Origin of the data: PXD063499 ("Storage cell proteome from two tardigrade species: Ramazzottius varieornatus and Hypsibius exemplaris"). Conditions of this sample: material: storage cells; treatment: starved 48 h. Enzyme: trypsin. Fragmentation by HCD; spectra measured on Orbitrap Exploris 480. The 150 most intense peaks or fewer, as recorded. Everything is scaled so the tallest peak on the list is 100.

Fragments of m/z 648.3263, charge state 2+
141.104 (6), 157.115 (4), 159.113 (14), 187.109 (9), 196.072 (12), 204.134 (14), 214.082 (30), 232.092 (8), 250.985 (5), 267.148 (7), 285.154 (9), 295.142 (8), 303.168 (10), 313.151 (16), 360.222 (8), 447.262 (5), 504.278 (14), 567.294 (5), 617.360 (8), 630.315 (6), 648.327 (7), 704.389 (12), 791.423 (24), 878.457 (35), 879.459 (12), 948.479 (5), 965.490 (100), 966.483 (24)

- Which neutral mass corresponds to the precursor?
  Mass (neutral) 1294.638 Da, computed as (m/z − 1.00728) × 2.

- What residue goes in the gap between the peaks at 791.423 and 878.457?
  The difference is 87.034, which corresponds to serine (S), residue mass 87.032.

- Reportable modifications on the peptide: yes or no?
  None.

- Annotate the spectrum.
  y2 +GK (204.134), y4 +GV (360.222), y6 +GS (504.278), y7 +L (617.360), y8 +S (704.389), y9 +S (791.423), y10 +S (878.457), y11 +S (965.490), b3 +GSS (232.092), y2-17 (187.109), y13-18^2 (567.294), b3-18 (214.082), b4-18 (313.151), prec^2 (648.327), y10 iso1 (879.459)

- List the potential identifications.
  GSSVSSSSLGSGVGK (prob. 0.99)

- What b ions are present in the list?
  b3.

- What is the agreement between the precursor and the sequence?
  theoretical_mz=648.3255; error=+1.2 ppm.